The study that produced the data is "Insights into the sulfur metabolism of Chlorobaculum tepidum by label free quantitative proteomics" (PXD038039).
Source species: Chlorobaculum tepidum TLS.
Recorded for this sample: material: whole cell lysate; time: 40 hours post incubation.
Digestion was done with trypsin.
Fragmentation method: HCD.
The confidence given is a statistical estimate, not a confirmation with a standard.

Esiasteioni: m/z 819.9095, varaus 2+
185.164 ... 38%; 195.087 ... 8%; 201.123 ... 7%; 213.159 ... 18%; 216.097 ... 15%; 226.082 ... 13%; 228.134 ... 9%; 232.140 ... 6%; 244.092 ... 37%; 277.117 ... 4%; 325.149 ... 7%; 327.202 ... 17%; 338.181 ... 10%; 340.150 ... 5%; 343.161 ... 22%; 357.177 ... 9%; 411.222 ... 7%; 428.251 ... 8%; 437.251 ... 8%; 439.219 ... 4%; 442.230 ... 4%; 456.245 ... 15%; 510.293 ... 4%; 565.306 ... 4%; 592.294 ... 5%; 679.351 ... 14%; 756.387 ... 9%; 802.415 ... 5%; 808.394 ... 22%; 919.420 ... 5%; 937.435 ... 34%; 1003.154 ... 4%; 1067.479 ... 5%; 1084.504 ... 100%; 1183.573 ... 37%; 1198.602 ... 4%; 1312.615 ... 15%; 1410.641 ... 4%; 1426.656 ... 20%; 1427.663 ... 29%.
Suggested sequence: VINEVFEENQVYR, probability 99%
PTMs: none | Formula: C73H111N19O24 | Precursor mass error: -0.3 ppm | Backbone bonds with an ion: 10 of 12 | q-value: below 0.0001 | Protein's organism: Chlorobaculum tepidum | Neutral mass: 1637.804 Da
Fragment assignments: [(338.181, "y2"), (437.251, "y3"), (565.306, "y4"), (679.351, "y5"), (808.394, "y6"), (937.435, "y7"), (1084.504, "y8"), (1183.573, "y9"), (592.294, "y9++"), (1312.615, "y10"), (1426.656, "y11"), (213.159, "b2"), (327.202, "b3"), (456.245, "b4"), (919.420, "y7-H2O"), (1067.479, "y8-NH3"), (439.219, "b4-NH3"), (185.164, "a2"), (428.251, "a4"), (216.097, "internal-NE-CO"), (226.082, "internal-NE-H2O"), (228.134, "internal-IN"), (244.092, "internal-NE"), (277.117, "internal-FE"), (325.149, "internal-NEV-H2O"), (343.161, "internal-NEV"), (357.177, "internal-INE"), (1427.663, "y11 13C")]